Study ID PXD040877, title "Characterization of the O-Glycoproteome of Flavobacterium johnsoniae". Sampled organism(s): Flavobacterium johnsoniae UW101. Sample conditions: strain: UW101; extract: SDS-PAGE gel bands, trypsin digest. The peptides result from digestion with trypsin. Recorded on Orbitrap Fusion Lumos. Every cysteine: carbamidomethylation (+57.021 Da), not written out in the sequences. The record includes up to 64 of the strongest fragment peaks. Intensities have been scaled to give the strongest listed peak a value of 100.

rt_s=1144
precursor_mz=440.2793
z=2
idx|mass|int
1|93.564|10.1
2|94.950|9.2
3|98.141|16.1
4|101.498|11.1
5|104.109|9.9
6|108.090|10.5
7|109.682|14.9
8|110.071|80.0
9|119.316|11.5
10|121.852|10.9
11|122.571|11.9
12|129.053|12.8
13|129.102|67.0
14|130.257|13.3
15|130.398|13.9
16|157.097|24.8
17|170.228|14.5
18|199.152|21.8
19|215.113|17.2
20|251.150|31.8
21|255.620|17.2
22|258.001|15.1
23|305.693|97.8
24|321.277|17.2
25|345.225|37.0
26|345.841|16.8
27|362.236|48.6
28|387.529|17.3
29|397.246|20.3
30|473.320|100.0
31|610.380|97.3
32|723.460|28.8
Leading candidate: GVIHKIGR
Certainty: secure
Modifications: none
Chemical formula: C39H70N14O9
Monoisotopic mass: 878.5450 Da
Precursor mass error: -1.1 ppm
Bond coverage: 4 of 7
Protein match: Small ribosomal subunit protein uS9 (rpsI, A5FJH0)
Location: 2-9
Residues whose order the peaks leave open: G1-V2, I6-R8
Peak identities: y4 473.32 | y5 2+ 305.69 | y5 610.38 | imm(H) 110.07 | a2 129.10 | y6 2+ 362.24 | y3 345.23 | IH internal 251.15 | y6 723.46 | b2 157.10 | y2-NH3 215.11